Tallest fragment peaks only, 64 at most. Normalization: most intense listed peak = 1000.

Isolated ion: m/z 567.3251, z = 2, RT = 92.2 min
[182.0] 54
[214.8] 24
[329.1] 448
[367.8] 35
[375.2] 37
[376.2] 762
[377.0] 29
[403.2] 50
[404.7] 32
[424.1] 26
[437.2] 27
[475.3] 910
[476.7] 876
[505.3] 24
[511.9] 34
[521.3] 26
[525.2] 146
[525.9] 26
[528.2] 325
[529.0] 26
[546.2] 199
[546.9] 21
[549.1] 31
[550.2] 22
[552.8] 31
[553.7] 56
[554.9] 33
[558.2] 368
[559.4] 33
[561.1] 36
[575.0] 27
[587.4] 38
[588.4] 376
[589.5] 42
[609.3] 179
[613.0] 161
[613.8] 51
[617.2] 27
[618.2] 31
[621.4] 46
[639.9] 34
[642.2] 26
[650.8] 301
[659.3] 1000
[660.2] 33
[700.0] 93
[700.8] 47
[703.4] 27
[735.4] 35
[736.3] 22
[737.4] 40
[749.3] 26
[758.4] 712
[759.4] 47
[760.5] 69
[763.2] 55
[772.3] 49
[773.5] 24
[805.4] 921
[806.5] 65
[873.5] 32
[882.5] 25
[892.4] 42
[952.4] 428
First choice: [Acetyl]-MSDVAIVK[TMT6plex]
Match confidence: 0.98
Not ruled out: -
Theoretical neutral mass: 1132.6365 Da; Error: -0.7 ppm; Share of listed intensity explained: 48%; Cleavages seen: 3 of 7; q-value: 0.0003; Protein match: RAC-alpha serine/threonine-protein kinase (AKT1, P31749); Residues: 1-8; Order taken from the database: M1-S2, D3-A5, V7-K8
Ions assigned: y2 (475.3), y3 (588.4), y6 (873.5), b5 (546.2), b5-H2O (528.2), y1 or b3 (376.2), y4 or b6 (659.3), y5 or b7 (758.4), prec-H2O++ (558.2), b5-H2O 13C (529.0), y3 13C (589.5)

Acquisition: Organism of origin: Homo sapiens. Conditions of this sample: fraction: 18. Protease: trypsin. Mass spectrometer Orbitrap Fusion Lumos, fragmentation CID. Fragment m/z values are accurate only to about 0.5.